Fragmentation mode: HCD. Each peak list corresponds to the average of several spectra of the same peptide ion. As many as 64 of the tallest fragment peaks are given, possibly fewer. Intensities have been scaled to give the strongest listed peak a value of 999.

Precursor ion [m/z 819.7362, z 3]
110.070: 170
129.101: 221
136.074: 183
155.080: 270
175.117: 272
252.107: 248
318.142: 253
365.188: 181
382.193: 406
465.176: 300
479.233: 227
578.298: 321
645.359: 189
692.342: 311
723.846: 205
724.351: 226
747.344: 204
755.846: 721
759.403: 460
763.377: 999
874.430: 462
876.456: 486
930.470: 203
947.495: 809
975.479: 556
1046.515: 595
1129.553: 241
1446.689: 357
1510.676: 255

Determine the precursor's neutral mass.
2456.187 Da = 3 × (m/z − 1.00728).

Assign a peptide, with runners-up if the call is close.
HNINVNAIAPGYM[Oxidation]ATN[Deamidated]NTQQLR, probable, 95%

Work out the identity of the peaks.
y1 = 175.117, y5 = 645.359, y6 = 759.403, y7 = 874.430, y8 = 975.479, y9 = 1046.515, y13 = 1510.676, y13++ = 755.846, b2 = 252.107, b3 = 365.188, b4 = 479.233, b5 = 578.298, b6 = 692.342, b7 = 763.377, b7++ = 382.193, b8 = 876.456, b9 = 947.495, y10-CH4SO = 1129.553, y13-CH4SO = 1446.689, y13-CH4SO++ = 723.846, b9-NH3 = 930.470, int PG = 155.080, int PGY = 318.142, int PGYM[Oxidation] = 465.176, imm H = 110.070, imm Y = 136.074, y13-CH4SO++ 13C = 724.351

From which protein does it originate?
2-dehydro-3-deoxy-D-gluconate 5-dehydrogenase (kduD, P37769), residues 179 to 200.